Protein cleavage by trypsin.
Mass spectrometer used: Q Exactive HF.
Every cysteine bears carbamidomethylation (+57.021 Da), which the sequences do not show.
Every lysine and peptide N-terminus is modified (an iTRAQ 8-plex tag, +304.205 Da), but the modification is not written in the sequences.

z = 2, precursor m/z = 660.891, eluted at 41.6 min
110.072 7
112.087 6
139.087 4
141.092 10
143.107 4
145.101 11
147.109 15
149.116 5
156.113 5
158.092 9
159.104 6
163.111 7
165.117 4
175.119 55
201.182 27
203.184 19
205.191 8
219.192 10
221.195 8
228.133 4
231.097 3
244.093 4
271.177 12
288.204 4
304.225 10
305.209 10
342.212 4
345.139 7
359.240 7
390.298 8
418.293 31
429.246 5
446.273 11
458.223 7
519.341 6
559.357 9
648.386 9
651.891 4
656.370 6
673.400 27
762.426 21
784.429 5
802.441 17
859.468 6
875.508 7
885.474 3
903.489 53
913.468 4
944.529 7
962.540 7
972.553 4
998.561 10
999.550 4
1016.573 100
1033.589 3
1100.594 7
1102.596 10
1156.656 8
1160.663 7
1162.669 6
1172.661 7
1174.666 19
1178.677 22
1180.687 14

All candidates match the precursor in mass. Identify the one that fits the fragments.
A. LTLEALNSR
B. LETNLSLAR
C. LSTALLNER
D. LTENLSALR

Option D. b and y ions with a match: 5 for A, 11 for B, 3 for C and 15 for D.

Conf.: 99%
Peak labels:
  112.09 imm. R-NH3
  158.09 y1-NH3
  175.12 y1
  228.13 internal NL
  231.10 internal TE
  244.09 internal EN
  271.18 y2-NH3
  288.20 y2
  342.21 y3-NH3
  345.14 internal TEN
  359.24 y3
  390.30 a1
  418.29 b1
  429.25 y4-NH3
  446.27 y4
  458.22 internal TENL
  519.34 b2
  559.36 y5
  648.39 b3
  651.89 prec-H2O^2+
  656.37 y6-NH3
  673.40 y6
  762.43 b4
  784.43 y7-H2O
  802.44 y7
  875.51 b5
  885.47 y8-H2O
  903.49 y8
  944.53 b6-H2O
  962.54 b6
  1016.57 b7-NH3
  1033.59 b7